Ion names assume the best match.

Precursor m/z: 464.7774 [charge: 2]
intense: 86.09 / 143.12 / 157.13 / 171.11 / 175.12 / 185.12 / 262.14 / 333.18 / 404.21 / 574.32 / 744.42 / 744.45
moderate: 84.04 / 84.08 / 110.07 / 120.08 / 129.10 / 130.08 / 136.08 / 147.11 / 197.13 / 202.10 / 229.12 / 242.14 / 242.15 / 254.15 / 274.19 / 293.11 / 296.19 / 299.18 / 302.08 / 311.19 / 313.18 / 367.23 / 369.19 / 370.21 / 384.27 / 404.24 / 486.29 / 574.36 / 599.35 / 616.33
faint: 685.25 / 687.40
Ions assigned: y2 at 262.14 | y3 at 333.18 | y4 at 404.21 | y6 at 574.32 | y7 at 687.40 | y8 at 744.42 | b3 at 242.15 | y1-NH3 at 130.08 | imm(L/I) at 86.09
Putative peptide: ALGLGIAADK
Confidence in the match: 99%
Could also be: -
Modifications: none; Monoisotopic mass: 927.5389 Da; Intensity explained: 35%; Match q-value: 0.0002; Protein: Xaa-Pro dipeptidase (pepQ, A6TGM5); Residues: 136-145; Species: Klebsiella pneumoniae; Observed mass: 927.540 Da; Order not fixed by the main ion series: A1-L2, G5-I6, D9-K10

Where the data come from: Organism(s): Klebsiella pneumoniae. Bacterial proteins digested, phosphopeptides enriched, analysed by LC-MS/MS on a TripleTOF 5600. Sample conditions: extract: phosphopeptide enrichment. The proteins had been digested by trypsin. Instrument for these spectra: TripleTOF 5600.